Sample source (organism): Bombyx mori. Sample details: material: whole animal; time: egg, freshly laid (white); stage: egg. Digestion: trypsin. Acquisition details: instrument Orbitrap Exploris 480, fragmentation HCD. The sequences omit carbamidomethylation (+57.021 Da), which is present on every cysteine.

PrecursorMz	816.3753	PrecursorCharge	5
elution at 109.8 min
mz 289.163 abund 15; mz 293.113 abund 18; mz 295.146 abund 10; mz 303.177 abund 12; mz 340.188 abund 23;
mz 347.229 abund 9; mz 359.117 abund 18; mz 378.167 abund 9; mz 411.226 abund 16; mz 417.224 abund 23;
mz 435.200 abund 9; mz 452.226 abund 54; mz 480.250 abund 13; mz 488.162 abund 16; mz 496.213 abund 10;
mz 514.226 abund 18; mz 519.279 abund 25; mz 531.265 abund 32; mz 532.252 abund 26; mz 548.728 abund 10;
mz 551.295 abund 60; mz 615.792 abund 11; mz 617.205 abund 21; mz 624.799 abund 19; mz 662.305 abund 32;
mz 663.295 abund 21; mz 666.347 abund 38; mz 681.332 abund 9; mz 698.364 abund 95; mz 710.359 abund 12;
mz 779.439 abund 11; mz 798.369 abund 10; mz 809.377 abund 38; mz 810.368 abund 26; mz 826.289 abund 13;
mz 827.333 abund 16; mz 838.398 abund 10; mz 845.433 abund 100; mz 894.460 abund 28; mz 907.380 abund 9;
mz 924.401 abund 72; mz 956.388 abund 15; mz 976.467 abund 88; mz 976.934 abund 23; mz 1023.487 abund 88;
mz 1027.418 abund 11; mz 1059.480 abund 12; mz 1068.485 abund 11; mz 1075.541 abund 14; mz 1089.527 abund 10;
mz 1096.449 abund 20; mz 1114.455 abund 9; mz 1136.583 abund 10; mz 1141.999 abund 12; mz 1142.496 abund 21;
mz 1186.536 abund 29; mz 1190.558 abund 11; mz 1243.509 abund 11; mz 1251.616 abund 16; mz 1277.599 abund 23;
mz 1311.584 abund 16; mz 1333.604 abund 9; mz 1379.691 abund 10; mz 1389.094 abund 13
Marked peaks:
289.163 → y2
340.188 → internal LEP
435.200 → y3-NH3
452.226 → y3
551.295 → y4
681.332 → y5-NH3
698.364 → y5
845.433 → y6
976.467 → y7
1075.541 → y8
1089.527 → b18++
1277.599 → y10
Matches:
- IIYGDSTADTFKHHWYLEPSM[+15.9949]YESDVMFFVYNR (confidence 90%)
Precursor mass error: +0.3 ppm | Share of listed intensity explained: 33% | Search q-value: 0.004 | Residues whose order the peaks leave open: I1-E18, P19-E23, S24-D25, N32-R33
Probable second peptide in the scan: NDEEEPLEASFYVDFMNNQR/3 at m/z 816.35, with y2 303.177, y3 417.224, b4 488.162, y4 531.265, b5 617.205, y5 662.305, y6 809.377, y7 924.401, b8 956.388, b9 1027.418, b10 1114.455, y9 1186.536, y10 1333.604